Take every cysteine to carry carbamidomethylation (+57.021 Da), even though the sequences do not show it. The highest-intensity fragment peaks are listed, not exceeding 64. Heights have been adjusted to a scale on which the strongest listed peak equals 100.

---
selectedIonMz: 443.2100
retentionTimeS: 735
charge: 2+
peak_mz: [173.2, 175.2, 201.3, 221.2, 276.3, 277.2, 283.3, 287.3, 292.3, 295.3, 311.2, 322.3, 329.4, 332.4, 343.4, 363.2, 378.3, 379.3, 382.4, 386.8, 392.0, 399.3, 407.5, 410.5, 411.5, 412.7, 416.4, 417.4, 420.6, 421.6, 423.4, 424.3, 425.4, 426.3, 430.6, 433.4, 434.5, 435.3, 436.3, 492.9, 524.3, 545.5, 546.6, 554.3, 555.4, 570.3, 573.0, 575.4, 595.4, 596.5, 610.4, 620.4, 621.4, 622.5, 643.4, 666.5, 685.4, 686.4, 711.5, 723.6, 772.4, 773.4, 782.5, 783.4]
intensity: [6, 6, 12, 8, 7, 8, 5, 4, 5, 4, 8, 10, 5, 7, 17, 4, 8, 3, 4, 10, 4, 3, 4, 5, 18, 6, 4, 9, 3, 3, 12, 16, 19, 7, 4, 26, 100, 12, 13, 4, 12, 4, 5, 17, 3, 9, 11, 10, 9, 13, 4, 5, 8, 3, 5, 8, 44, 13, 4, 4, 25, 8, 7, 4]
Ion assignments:
a2	173.2
y1	175.2
b2	201.3
y2	276.3
y5²⁺	343.4
y6²⁺	386.8
y3	423.4
parent-H2O²⁺	434.5
y4	570.3
b5	610.4
y5	685.4
y5 13C	686.4
b6	711.5
y6	772.4
y6 13C	773.4
Top hit: LSDM(+15.99)FTR
Assignment confidence: firm, 99%
PTMs: oxidation on M4; Calculated mass: 884.4062 Da; Intensity explained: 43%; Bond coverage: 6 of 6; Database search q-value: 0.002; From protein: Probable eukaryotic initiation factor 4A (LINF_320009100, A0A6L0XLA9); Organism: Leishmania infantum; Observed mass: 884.405 Da; Residues the ladder does not order: none

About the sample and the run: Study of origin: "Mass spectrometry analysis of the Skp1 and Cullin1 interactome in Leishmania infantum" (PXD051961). Source organism: Leishmania infantum. Affinity purification–mass spectrometry was used to define the interactomes of the Cullin-1-RING ligase components SKP1 and CUL1 in Leishmania infantum promastigotes. Lines expressing endogenously tagged 3xmyc-mCherry::SKP1 or 3xmyc-mCherry::CUL1 (three replicates each) were immunoprecipitated with anti-myc beads and compared to the untagged parental Cas9 T7 line (two replicates) as a negative control. Conditions of this sample: material: promastigote cells; genotype: parental Cas9 T7 (untagged control); treatment: anti-myc pull-down, no bait (control); extract: anti-myc immunoprecipitate, on-bead tryptic digest. The proteins were cleaved with trypsin. Tandem mass spectra were obtained on LTQ Orbitrap Velos by means of CID fragmentation. Fragments were measured at unit resolution, so match them within 0.5 m/z.